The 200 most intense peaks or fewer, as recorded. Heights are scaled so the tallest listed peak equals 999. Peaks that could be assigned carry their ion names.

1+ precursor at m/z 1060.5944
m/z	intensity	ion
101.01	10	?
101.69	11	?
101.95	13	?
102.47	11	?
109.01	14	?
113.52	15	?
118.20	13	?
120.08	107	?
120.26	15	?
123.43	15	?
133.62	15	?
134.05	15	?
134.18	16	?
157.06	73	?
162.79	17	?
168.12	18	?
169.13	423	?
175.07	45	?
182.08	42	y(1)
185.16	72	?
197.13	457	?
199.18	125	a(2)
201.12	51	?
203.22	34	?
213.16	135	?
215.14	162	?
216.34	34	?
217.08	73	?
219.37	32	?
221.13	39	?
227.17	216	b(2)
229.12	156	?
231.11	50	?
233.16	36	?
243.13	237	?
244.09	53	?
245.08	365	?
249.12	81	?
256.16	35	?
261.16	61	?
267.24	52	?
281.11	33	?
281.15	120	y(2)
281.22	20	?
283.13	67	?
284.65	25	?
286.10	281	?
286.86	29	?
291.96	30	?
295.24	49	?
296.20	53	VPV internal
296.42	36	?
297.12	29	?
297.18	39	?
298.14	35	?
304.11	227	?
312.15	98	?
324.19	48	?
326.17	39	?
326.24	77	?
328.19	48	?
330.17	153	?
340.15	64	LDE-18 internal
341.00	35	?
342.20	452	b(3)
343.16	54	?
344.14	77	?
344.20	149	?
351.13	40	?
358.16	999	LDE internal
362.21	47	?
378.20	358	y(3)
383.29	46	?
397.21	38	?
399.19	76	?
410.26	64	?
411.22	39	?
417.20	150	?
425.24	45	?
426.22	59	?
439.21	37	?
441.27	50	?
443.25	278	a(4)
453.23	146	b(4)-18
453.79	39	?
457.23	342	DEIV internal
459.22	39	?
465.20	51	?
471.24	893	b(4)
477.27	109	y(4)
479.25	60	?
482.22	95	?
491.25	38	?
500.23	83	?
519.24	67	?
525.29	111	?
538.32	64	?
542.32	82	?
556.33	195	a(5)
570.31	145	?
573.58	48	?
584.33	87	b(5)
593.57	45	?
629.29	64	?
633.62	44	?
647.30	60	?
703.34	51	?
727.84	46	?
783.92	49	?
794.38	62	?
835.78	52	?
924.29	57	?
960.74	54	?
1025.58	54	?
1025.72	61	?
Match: LLDEIVPVY
How sure: almost certain, 99%
Next best: none found
Theoretical neutral mass: 1059.5852 Da
Intensity explained: 39%
Bonds covered: 7 of 8
Protein: Golgi resident protein GCP60 (ACBD3, Q9H3P7)
Residues: 475-483
Organism: Homo sapiens
Residues whose order the peaks leave open: none

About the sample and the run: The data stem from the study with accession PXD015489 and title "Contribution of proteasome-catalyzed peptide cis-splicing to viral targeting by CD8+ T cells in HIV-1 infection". Species: Homo sapiens. The sample: strain: C8166; material: T cell line cells; treatment: uninfected; extract: HLA class I-bound peptides (W6/32 immunoprecipitation). Peptides analyzed as is, no protease digest. Mass spectrometer used: Orbitrap Fusion Lumos.